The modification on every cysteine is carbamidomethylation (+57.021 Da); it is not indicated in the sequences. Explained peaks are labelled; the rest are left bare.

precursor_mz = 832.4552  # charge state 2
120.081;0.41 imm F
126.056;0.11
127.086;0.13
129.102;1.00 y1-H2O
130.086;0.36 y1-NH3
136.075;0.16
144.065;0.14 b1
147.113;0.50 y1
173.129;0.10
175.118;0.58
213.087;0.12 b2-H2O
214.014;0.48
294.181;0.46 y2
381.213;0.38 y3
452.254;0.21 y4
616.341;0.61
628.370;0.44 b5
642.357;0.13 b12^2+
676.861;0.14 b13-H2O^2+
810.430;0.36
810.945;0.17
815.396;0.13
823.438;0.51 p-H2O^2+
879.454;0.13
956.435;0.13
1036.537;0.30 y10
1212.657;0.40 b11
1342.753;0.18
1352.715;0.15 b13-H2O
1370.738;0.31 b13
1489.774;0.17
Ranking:
1) [+42.0106]-TSIKRPGLTSEASFK	fairly high
Mods: acetylation on the N-terminus
Formula: C73H122N20O24
Mass error: +1.1 ppm
Backbone bonds with an ion: 6 of 14
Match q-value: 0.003
Organism: Dreissena polymorpha

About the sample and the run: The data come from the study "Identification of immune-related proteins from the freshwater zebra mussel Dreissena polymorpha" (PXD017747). Sampled organism(s): Dreissena polymorpha. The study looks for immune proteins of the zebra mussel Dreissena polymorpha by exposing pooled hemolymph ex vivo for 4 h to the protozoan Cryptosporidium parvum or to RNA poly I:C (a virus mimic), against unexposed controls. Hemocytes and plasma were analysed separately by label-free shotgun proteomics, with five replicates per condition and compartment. Digestion protease: trypsin. The mass spectrometer was Q Exactive HF.